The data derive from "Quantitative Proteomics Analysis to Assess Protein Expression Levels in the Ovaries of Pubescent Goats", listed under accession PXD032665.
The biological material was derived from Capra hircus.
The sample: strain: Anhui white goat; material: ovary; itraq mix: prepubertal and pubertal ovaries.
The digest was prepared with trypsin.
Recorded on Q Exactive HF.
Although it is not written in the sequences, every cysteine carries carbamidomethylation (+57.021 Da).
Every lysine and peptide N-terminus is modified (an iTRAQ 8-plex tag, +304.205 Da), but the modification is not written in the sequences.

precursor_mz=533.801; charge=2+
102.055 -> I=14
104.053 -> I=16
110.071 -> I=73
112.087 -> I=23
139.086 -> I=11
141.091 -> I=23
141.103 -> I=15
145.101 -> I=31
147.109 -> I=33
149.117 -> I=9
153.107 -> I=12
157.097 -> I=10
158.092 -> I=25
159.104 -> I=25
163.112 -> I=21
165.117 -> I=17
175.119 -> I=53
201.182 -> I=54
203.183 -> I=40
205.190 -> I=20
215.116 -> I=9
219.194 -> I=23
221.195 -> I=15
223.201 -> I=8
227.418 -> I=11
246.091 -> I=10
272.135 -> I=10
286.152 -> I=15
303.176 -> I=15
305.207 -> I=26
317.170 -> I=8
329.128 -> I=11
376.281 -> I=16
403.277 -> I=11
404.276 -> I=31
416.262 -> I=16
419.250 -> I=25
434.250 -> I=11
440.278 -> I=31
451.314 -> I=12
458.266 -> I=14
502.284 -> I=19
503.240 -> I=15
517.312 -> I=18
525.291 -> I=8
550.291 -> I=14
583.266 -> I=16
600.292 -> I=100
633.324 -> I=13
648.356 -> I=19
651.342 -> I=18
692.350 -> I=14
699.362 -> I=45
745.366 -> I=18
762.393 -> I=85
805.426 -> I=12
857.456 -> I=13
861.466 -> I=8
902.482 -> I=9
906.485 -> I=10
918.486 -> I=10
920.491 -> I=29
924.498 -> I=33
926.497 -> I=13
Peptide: NMTLAGR
Confidence: firm, 99%
Modified residues: only the fixed ones
Molecular formula: C37[13C]7H79N14[15N]O13S
Theoretical neutral mass: 1065.5908 Da
Observed mass: 1065.587 Da
Matched peaks: [(175.12, "y1"), (303.18, "y3"), (416.26, "y4"), (517.31, "y5"), (648.36, "y6"), (419.25, "b1"), (550.29, "b2"), (651.34, "b3"), (158.09, "y1-NH3"), (215.12, "y2-NH3"), (286.15, "y3-NH3"), (633.32, "b3-H2O"), (525.29, "parent-NH3 2+"), (104.05, "imm. M"), (112.09, "imm. R-NH3")]